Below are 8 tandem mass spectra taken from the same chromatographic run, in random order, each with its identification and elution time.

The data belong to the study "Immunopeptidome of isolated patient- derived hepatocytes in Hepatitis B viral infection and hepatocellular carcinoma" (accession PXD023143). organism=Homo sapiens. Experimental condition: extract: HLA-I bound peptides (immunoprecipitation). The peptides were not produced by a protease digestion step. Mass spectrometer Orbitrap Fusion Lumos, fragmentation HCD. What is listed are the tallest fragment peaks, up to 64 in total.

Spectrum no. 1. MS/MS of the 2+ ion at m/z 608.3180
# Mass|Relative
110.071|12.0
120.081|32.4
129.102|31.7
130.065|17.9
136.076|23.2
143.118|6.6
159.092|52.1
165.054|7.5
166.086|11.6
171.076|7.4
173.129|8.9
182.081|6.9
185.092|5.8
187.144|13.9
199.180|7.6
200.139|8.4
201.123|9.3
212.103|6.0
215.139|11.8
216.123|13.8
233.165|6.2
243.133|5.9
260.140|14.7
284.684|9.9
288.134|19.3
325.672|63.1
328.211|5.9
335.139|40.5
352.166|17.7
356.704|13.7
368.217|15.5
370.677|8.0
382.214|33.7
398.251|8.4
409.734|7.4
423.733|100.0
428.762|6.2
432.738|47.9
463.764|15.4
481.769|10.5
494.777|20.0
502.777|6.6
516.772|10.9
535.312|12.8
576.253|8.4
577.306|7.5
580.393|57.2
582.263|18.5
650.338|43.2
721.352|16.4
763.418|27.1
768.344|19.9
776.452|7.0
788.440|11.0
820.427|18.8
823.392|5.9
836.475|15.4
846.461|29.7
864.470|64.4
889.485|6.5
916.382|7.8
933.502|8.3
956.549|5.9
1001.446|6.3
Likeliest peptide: RVAAHDLTWF 99%
Assignments: 110.071 = imm H; 120.081 = imm F; 159.092 = imm W; 166.086 = y1; 187.144 = int(LT-CO); 215.139 = int(LT); 260.140 = int(TW-CO); 288.134 = int(TW); 325.672 = b6^2+; 352.166 = y2; 382.214 = b7^2+; 398.251 = b4; 423.733 = b8-H2O^2+; 432.738 = b8^2+; 516.772 = b9-H2O^2+; 535.312 = b5; 650.338 = b6; 763.418 = b7; 836.475 = a8; 846.461 = b8-H2O; 864.470 = b8
Recorded at 65.3 min

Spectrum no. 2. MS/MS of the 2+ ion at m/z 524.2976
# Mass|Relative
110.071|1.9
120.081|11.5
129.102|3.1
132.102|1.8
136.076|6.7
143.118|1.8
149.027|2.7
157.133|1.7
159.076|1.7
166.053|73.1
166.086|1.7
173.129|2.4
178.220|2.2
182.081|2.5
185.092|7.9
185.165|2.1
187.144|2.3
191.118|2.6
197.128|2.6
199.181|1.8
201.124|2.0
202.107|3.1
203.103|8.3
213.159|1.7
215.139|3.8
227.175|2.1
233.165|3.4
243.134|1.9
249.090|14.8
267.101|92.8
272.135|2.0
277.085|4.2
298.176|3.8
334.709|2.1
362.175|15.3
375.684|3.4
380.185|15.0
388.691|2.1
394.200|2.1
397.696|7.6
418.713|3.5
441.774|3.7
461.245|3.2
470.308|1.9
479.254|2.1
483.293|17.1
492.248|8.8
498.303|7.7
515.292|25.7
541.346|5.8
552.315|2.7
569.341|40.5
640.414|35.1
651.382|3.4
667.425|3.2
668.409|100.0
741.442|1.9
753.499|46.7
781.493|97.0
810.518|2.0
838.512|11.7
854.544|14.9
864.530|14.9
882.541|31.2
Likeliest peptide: RDILAVLTM(ox) 99%
Assignments: 166.053 = y1; 185.165 = int(VL-CO); 187.144 = int(LT-CO); 197.128 = int(LT-H2O); 199.181 = int(IL-CO); 203.103 = y2-CH4SO; 213.159 = int(VL); 215.139 = int(LT); 227.175 = int(IL); 249.090 = y2-H2O; 267.101 = y2; 272.135 = b2; 334.709 = b6^2+; 362.175 = y3-H2O; 380.185 = y3; 441.774 = b8^2+; 461.245 = y4-H2O; 470.308 = a4; 479.254 = y4; 498.303 = b4; 515.292 = p-H2O^2+; 541.346 = a5; 552.315 = b5-NH3; 569.341 = b5; 640.414 = a6; 651.382 = b6-NH3; 668.409 = b6; 753.499 = a7; 781.493 = b7; 854.544 = a8; 864.530 = b8-H2O; 882.541 = b8
Recorded at 73.9 min

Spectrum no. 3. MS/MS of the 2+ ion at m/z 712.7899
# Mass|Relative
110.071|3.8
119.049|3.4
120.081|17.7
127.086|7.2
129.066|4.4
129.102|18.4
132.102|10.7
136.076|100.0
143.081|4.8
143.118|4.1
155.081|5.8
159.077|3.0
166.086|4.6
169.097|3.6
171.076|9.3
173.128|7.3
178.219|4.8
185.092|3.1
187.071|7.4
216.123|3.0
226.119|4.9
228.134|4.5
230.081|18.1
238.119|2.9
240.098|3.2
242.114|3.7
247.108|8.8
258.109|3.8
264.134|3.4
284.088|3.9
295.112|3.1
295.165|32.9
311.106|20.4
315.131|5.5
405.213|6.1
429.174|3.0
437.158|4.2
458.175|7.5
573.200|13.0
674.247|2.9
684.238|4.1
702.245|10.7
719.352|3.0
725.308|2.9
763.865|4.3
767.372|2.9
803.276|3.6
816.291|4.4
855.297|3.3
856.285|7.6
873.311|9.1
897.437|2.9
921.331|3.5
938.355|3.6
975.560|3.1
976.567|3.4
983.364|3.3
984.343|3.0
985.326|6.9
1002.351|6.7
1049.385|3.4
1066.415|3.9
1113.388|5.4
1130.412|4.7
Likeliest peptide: YM(ox)FDENGEQYL 99%
Assignments: 120.081 = imm F; 132.102 = y1; 136.076 = imm Y; 159.077 = int(GE-CO); 187.071 = int(GE); 240.098 = int(EQ-H2O); 247.108 = b2-CH4SO; 258.109 = int(EQ); 295.112 = int(M(ox)F); 295.165 = y2; 311.106 = b2; 315.131 = int(GEQ); 405.213 = y3-H2O; 429.174 = int(NGEQ); 458.175 = b3; 573.200 = b4; 674.247 = a5; 684.238 = b5-H2O; 702.245 = b5; 816.291 = b6; 855.297 = b7-H2O; 856.285 = b7-NH3; 873.311 = b7; 938.355 = b8-CH4SO; 984.343 = b8-H2O; 985.326 = b8-NH3; 1002.351 = b8; 1066.415 = b9-CH4SO; 1113.388 = b9-NH3; 1130.412 = b9
Recorded at 69.3 min

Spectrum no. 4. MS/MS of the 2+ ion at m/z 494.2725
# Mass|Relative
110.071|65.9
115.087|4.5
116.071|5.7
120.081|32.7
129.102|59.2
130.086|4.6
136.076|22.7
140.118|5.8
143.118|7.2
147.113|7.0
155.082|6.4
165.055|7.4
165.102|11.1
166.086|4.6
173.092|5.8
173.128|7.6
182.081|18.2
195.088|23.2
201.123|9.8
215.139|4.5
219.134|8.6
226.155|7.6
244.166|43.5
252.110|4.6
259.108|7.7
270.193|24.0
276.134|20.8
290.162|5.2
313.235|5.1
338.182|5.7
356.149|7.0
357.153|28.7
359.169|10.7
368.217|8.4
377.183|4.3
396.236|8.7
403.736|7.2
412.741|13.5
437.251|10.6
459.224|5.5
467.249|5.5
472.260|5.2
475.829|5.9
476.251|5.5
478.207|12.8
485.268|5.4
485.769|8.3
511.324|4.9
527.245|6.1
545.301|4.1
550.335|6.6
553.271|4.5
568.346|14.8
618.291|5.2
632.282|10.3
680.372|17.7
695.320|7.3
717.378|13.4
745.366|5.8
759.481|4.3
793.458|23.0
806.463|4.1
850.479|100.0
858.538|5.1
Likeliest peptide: HGIGRLTAY 99%
Assignments: 110.071 = imm H; 136.076 = imm Y; 182.081 = y1; 195.088 = b2; 290.162 = b3-H2O; 368.217 = b7^2+; 403.736 = b8^2+; 467.249 = y4; 485.268 = p-H2O^2+; 680.372 = y6; 793.458 = y7; 806.463 = b8; 850.479 = y8
Recorded at 40.8 min

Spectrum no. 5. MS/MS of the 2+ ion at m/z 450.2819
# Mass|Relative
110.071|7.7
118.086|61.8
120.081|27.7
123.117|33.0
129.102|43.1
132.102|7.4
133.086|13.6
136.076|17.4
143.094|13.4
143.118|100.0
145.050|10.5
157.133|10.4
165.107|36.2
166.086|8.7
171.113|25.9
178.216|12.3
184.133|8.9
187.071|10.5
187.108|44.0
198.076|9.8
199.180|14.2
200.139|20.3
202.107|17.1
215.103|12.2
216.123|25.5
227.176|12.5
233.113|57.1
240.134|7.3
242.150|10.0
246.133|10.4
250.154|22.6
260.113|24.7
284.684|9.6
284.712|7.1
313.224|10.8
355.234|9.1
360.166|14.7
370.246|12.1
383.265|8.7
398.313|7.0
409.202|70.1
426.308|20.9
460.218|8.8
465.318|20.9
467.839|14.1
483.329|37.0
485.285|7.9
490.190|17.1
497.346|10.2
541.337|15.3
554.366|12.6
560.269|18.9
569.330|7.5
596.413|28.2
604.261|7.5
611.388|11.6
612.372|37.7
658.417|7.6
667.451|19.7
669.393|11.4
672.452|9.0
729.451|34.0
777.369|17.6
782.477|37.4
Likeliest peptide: GLAKLIADV 99%
Assignments: 118.086 = y1; 143.118 = a2; 171.113 = b2; 215.103 = y2-H2O; 233.113 = y2; 242.150 = b3; 313.224 = int(LAK); 370.246 = b4; 426.308 = int(LAKL); 465.318 = b5-H2O; 483.329 = b5; 596.413 = b6; 658.417 = y6; 667.451 = b7; 729.451 = y7; 782.477 = b8
Recorded at 70.2 min

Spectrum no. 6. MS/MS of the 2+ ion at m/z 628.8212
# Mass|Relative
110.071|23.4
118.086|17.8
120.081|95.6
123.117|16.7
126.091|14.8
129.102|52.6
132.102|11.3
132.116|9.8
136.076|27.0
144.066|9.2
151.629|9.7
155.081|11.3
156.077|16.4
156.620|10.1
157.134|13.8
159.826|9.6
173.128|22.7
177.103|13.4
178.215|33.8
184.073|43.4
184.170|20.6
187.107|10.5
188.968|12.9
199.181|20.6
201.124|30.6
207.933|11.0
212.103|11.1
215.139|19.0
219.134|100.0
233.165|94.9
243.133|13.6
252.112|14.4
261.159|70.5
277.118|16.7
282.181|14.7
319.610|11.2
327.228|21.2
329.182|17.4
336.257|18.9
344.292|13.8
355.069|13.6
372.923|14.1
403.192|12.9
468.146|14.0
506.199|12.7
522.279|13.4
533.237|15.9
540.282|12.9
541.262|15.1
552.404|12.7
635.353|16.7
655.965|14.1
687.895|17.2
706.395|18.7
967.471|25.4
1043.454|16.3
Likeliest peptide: FLFGGLAGM(ox)GATV 99%
Assignments: 118.086 = y1; 120.081 = imm F; 201.124 = y2-H2O; 219.134 = y2; 233.165 = a2; 261.159 = b2; 329.182 = y4-H2O; 522.279 = b5; 533.237 = y6-H2O; 635.353 = b6; 706.395 = b7; 967.471 = b10
Recorded at 89.1 min

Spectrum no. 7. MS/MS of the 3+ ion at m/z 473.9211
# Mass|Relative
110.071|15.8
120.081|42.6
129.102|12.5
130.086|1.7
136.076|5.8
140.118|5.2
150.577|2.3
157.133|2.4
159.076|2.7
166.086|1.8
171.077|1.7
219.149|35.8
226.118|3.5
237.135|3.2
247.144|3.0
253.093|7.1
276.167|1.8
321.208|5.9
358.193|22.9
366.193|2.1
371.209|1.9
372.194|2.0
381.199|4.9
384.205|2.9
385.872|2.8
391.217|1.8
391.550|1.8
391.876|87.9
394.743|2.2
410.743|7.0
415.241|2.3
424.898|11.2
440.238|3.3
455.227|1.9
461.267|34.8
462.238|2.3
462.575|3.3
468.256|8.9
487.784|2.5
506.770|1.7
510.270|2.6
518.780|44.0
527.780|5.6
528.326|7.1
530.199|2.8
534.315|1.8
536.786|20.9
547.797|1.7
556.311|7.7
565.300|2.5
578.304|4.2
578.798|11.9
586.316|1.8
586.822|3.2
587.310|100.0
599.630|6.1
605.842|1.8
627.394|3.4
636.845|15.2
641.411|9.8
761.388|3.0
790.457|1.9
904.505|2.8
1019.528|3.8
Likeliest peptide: FVHDNYVIRRT 99%
Assignments: 110.071 = imm H; 120.081 = imm F; 136.076 = imm Y; 219.149 = a2; 237.135 = int(VH); 247.144 = b2; 253.093 = int(HD); 276.167 = y2; 366.193 = b3-H2O; 384.205 = b3; 391.876 = y9^3+; 415.241 = y3-NH3; 424.898 = y10^3+; 461.267 = y7^2+; 510.270 = y8-NH3^2+; 518.780 = y8^2+; 528.326 = y4-NH3; 530.199 = int(HDNY); 578.304 = y9-H2O^2+; 578.798 = y9-NH3^2+; 587.310 = y9^2+; 627.394 = y5-NH3; 636.845 = y10^2+; 790.457 = y6-NH3; 904.505 = y7-NH3; 1019.528 = y8-NH3
Recorded at 36.3 min

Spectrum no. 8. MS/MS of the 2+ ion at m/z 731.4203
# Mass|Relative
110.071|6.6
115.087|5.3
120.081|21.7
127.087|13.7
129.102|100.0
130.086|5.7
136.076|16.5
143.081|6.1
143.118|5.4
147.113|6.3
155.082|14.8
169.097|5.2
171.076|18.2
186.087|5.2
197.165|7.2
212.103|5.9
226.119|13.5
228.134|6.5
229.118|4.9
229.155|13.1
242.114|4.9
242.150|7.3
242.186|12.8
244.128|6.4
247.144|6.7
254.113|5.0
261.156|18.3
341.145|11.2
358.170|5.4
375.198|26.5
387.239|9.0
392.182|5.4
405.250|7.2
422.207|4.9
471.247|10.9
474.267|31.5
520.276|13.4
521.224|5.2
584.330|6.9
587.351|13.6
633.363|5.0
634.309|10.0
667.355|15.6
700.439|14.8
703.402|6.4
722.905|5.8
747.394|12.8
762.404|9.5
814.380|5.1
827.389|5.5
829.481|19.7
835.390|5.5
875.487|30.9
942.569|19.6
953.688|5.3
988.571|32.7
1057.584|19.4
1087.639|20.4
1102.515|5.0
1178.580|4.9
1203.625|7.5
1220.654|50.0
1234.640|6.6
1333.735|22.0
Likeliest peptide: KLYDLELIVNNK 99%
Assignments: 129.102 = y1-H2O; 130.086 = y1-NH3; 136.076 = imm Y; 147.113 = y1; 229.118 = int(DL); 242.186 = b2; 244.128 = y2-NH3; 261.156 = y2; 358.170 = y3-NH3; 375.198 = y3; 387.239 = b3-H2O; 392.182 = int(LYD); 405.250 = b3; 471.247 = int(DLEL); 474.267 = y4; 520.276 = b4; 521.224 = int(YDLE); 587.351 = y5; 633.363 = b5; 700.439 = y6; 722.905 = p-NH3^2+; 762.404 = b6; 829.481 = y7; 875.487 = b7; 942.569 = y8; 988.571 = b8; 1057.584 = y9; 1087.639 = b9; 1203.625 = y10-NH3; 1220.654 = y10; 1333.735 = y11
Recorded at 66.7 min